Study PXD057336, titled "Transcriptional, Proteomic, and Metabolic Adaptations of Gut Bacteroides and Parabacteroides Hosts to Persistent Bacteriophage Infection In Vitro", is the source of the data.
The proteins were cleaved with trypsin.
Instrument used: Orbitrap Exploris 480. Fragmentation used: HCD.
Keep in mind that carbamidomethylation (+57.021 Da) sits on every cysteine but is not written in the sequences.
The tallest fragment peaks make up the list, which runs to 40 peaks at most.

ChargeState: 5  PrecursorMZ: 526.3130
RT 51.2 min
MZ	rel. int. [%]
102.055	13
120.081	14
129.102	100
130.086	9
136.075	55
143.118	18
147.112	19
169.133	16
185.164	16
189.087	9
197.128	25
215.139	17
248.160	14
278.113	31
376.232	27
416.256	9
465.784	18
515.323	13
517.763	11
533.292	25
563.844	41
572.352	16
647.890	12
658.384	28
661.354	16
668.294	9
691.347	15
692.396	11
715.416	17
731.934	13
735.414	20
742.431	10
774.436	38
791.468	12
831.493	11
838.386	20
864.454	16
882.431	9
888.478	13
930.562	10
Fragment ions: {"147.112": "y1", "831.493": "y7", "930.562": "y8", "465.784": "y8²⁺", "515.323": "y9²⁺", "563.844": "y10²⁺", "376.232": "y10³⁺", "647.890": "y12²⁺", "731.934": "y14²⁺", "715.416": "y20³⁺", "129.102": "y1-H2O", "130.086": "y1-NH3", "692.396": "b6-H2O", "791.468": "b7-H2O", "658.384": "b12-H2O²⁺", "742.431": "b14-H2O²⁺", "102.055": "a1", "215.139": "a2"}
Proposed sequence: EILKPEVVEKPAPAPVVAKEEVKK
How sure: 90%
Modifications: none | Elemental formula: C121H207N29O35 | Monoisotopic mass: 2626.5309 Da | Mass error: -0.9 ppm | Intensity explained: 48% | Protein: Translation initiation factor IF-2 (infB, A0A415NFG4) | Taxon: Bacteroides intestinalis | Order taken from the database: E1-K4, P5-K10, P11-A12, P13-A14, A18-K23